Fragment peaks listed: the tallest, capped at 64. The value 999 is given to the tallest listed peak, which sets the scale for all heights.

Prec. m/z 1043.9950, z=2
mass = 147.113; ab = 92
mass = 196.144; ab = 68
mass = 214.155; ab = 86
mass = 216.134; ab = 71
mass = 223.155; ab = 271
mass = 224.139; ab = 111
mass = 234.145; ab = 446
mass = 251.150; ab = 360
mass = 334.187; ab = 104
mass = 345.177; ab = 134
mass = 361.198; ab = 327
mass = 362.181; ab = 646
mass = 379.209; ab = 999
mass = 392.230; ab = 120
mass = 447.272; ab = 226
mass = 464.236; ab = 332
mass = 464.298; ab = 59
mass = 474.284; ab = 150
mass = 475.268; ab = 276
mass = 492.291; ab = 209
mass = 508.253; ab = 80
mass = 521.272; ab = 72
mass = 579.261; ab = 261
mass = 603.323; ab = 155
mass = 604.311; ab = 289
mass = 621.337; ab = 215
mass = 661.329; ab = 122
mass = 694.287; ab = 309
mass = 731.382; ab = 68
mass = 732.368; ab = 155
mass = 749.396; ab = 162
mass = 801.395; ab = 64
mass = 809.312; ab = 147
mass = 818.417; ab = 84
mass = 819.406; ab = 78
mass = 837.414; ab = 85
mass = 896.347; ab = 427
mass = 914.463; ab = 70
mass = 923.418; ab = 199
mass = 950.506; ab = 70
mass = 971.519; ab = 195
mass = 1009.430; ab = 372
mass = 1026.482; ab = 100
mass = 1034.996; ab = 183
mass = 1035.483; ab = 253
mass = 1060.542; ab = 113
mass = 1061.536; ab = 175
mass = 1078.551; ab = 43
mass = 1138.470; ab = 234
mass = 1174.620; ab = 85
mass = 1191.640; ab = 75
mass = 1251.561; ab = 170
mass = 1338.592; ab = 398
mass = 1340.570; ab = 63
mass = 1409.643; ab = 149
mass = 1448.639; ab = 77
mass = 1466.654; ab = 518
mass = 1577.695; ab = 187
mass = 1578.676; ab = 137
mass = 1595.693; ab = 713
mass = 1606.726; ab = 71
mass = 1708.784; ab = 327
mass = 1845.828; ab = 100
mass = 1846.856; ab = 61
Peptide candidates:
1. QLHIEGASLELSDDDTESK	high
Mods: none; Elemental formula: C86H139N23O37; Precursor error: +2.5 ppm; Cleavages seen: 16 of 18; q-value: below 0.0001; Protein's organism: Mus musculus; Precursor neutral mass: 2085.975 Da; Order taken from the database: Q1-L2, T16-E17
Peak assignments: 147.113 (y(1)) | 214.155 (a(2)) | 216.134 (y(2)-H2O) | 223.155 (int(LH-CO)) | 224.139 (b(2)-H2O) | 234.145 (y(2)) | 251.150 (int(LH)) | 345.177 (y(3)-H2O) | 361.198 (b(3)-H2O) | 362.181 (b(3)-NH3) | 379.209 (b(3)) | 464.236 (y(4)) | 464.298 (a(4)) | 474.284 (b(4)-H2O) | 475.268 (b(4)-NH3) | 492.291 (b(4)) | 579.261 (y(5)) | 603.323 (b(5)-H2O) | 604.311 (b(5)-NH3) | 621.337 (b(5)) | 661.329 (b(6)-NH3) | 694.287 (y(6)) | 731.382 (b(7)-H2O) | 732.368 (b(7)-NH3) | 749.396 (b(7)) | 809.312 (y(7)) | 818.417 (b(8)-H2O) | 819.406 (b(8)-NH3) | 896.347 (y(8)) | 923.418 (y(17)++) | 1009.430 (y(9)) | 1034.996 (p-H2O++) | 1035.483 (p-NH3++) | 1060.542 (b(10)-H2O) | 1061.536 (b(10)-NH3) | 1078.551 (b(10)) | 1138.470 (y(10)) | 1174.620 (b(11)-NH3) | 1191.640 (b(11)) | 1251.561 (y(11)) | 1338.592 (y(12)) | 1409.643 (y(13)) | 1448.639 (y(14)-H2O) | 1466.654 (y(14)) | 1577.695 (y(15)-H2O) | 1578.676 (y(15)-NH3) | 1595.693 (y(15)) | 1606.726 (b(15)-NH3) | 1708.784 (y(16)) | 1845.828 (y(17))

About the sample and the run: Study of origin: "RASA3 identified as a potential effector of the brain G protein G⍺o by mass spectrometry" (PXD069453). The specimen is from Mus musculus. Conditions of this sample: material: whole brain lysate immunoprecipitate; treatment: anti-Gαo IP, GTPγS; dose: 100 µM nucleotide; extract: gel plug in-gel tryptic digest. Digestion was done with trypsin. Spectra were recorded on Q Exactive Plus using HCD fragmentation.